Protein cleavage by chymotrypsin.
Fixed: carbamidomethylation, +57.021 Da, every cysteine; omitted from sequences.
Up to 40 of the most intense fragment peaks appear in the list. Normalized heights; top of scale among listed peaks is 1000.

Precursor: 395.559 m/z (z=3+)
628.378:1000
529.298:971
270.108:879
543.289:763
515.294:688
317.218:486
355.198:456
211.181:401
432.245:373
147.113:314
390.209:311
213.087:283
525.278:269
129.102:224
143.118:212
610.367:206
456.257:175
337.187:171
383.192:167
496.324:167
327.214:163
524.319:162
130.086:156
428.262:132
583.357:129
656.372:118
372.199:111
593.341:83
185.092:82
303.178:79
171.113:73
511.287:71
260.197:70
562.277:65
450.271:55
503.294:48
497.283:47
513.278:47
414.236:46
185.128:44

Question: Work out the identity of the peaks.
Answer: 147.113 y1+ +K; 260.197 y2+ +I; 317.218 y3+ +G; 432.245 y4+ +D; 529.298 y5+ +P; 171.113 b2+ +GI; 327.214 b3+ +R; 456.257 b4+ +E; 543.289 b5+ +S; 656.372 b6+ +L; 129.102 y1-H2O+; 130.086 y1-NH3+; 414.236 y4-H2O+; 511.287 y5-H2O+; 525.278 b5-H2O+; 143.118 a2+; 428.262 a4+; 515.294 a5+; 628.378 a6+; 185.092 int(PD-CO); 213.087 int(PD); 270.108 int(PDG); 383.192 int(LPDG)

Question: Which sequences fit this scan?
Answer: GIRESLPDGIK
Confidence in the match: firm, 99%

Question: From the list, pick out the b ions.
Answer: b2, b3, b4, b5 and b6.

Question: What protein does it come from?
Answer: Adenosylhomocysteinase (ahcy-1, P27604), residues 196 to 206.

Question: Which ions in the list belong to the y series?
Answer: y1, y2, y3, y4 and y5.

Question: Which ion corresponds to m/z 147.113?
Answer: The ion y1+ gives the peak at m/z 147.113; it corresponds to the last residue (K), charge 1+.